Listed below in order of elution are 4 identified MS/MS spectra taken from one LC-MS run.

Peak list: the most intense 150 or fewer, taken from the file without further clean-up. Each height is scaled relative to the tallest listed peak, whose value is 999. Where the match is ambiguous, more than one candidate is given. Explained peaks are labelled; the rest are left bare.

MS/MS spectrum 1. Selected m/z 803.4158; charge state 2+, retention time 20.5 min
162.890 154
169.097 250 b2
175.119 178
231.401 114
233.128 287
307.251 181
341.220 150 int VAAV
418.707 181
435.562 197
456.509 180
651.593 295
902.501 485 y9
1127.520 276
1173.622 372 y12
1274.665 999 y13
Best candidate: APYTGDVAAVQNSGKK
Posterior probability: 90%
Other contenders: -
Elemental formula: C69H112N20O24 | Bond coverage: 4 of 15 | Observed mass: 1604.817 Da

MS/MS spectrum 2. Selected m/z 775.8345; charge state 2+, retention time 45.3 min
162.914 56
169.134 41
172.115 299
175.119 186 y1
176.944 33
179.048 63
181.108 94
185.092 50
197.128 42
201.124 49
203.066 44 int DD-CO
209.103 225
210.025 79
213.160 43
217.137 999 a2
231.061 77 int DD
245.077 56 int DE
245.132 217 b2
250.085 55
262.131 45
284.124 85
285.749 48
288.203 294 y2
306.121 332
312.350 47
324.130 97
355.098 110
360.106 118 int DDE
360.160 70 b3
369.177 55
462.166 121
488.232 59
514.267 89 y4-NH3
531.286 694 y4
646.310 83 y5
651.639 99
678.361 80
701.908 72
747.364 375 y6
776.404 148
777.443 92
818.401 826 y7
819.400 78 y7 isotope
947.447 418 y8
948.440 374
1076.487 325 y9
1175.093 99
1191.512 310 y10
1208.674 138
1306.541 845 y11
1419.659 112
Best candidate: MLDDEEATDNELR
Posterior probability: 99%
Other contenders: -
Elemental formula: C61H99N17O28S | Bond coverage: 10 of 12 | Observed mass: 1549.654 Da

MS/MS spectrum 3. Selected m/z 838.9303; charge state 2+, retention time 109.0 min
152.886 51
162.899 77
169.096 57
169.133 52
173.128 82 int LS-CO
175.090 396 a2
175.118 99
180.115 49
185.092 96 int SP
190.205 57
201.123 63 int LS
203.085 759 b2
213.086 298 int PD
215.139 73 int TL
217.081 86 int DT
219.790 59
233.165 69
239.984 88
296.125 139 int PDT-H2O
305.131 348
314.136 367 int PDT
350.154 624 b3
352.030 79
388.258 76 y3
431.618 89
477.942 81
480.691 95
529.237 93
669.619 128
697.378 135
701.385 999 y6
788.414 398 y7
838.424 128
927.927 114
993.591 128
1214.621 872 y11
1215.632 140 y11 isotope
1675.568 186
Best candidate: AMFLPDTLSPTDQLK
Posterior probability: 90%
Other contenders: -
Elemental formula: C75H121N17O24S | Bond coverage: 6 of 14 | Observed mass: 1675.846 Da

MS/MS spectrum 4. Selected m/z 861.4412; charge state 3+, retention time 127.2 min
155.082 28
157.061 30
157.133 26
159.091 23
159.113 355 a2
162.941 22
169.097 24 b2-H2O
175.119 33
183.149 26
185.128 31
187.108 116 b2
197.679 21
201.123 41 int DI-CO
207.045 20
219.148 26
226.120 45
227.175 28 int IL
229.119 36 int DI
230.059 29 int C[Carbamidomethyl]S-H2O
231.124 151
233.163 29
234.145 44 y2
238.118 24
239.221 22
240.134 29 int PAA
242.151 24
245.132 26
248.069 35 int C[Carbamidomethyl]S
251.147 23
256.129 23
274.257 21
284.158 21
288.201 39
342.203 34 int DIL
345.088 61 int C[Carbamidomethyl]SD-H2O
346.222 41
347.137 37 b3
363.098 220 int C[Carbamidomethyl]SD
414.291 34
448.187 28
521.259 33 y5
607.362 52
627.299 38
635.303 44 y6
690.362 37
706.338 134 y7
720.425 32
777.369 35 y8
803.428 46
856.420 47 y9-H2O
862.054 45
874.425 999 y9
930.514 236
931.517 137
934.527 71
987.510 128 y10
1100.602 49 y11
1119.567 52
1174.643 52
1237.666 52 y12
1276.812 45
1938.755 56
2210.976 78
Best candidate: SVC[Carbamidomethyl]SDILDVLDKHLIPAANTGESK
Posterior probability: 90%
Other contenders: -
Elemental formula: C110H184N30O39S | Bond coverage: 11 of 23 | Observed mass: 2581.302 Da

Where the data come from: The study asks how the proteome of the anoxia-tolerant crucian carp responds to anoxia and reoxygenation. Brain, heart and liver from fish kept in normoxia, five days of anoxia, or five days of anoxia plus one day of reoxygenation (six fish per group) were analysed by label-free proteomics. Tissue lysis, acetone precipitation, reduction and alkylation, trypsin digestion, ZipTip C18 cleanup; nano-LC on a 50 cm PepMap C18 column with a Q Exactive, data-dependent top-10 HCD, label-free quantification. The sample: organism: Carassius carassius. Proteins were digested with trypsin. What were the spectra measured on? Q Exactive.